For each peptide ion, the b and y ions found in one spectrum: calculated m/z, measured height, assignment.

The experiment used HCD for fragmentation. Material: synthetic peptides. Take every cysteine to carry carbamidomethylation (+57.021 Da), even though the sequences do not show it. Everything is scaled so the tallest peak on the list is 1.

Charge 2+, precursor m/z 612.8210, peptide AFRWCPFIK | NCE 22
147.11;0.976 y1
219.11;0.049 b2
260.20;0.477 y2
361.17;0.103 b5++
375.21;0.181 b3
409.69;0.147 b6++
483.23;0.909 b7++
503.77;0.067 y7++
504.32;0.400 y4
539.77;0.673 b8++
664.35;0.069 y5
721.32;0.486 b5
850.43;0.113 y6
965.45;0.746 b7
1078.53;1.000 b8

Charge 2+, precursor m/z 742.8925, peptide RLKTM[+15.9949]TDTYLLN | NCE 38
133.06;0.303 y1
246.14;0.384 y2
270.19;0.390 b2
359.23;0.049 y3
374.21;0.268 b6++
398.29;0.397 b3
431.73;0.885 b7++
482.25;0.499 b8++
499.34;0.172 b4
563.78;0.556 b9++
620.32;0.149 b10++
646.37;0.312 b5
747.42;0.215 b6
862.45;1.000 b7
963.49;0.387 b8
1126.56;0.760 b9
1239.64;0.429 b10

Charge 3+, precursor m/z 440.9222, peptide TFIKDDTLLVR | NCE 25
175.12;0.107 y1
194.14;0.068 y3++
249.12;0.225 b2
250.68;0.042 y4++
274.19;0.319 y2
301.21;0.004 y5++
360.68;0.017 b6++
362.21;0.021 b3
387.27;1.000 y3
411.21;0.032 b7++
467.75;0.003 b8++
480.28;0.336 y8++
490.30;0.005 b4
500.36;0.244 y4
536.82;0.647 y9++
601.40;0.065 y5
605.33;0.013 b5
610.36;0.209 y10++
716.43;0.050 y6
720.36;0.069 b6
821.40;0.267 b7
831.46;0.292 y7
934.49;0.062 b8
959.55;0.045 y8
1047.57;0.004 b9

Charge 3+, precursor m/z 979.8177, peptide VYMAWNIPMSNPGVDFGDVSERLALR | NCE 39
175.12;0.736 y1
263.14;1.000 b2
288.20;0.088 y2
359.24;0.090 y3
394.18;0.333 b3
465.22;0.142 b4
472.29;0.150 y8++
628.43;0.080 y5
631.85;0.541 y11++
815.93;0.353 y15++
878.42;0.092 b7
916.47;0.117 y17++
943.57;0.274 y8
1030.52;0.589 y19++
1262.69;0.208 y11

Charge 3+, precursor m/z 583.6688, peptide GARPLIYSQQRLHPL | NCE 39
129.07;0.044 b2
132.10;0.019 y1
229.15;1.000 y2
285.17;0.266 b3
366.21;0.019 y3
382.22;0.011 b4
382.23;0.011 y6++
386.23;0.014 b7++
429.75;0.010 b8++
493.77;0.014 b9++
495.30;0.195 b5
571.31;0.009 y9++
608.39;0.237 b6
627.85;0.028 y10++
635.85;0.522 b11++
692.40;0.095 b12++
760.93;0.277 b13++
763.46;0.025 y6
771.45;0.075 b7
858.48;0.043 b8
891.52;0.017 y7
978.55;0.053 y8
986.54;0.064 b9
1114.60;0.032 b10
1141.61;0.027 y9
1254.70;0.023 y10
1367.78;0.021 y11
1383.79;0.037 b12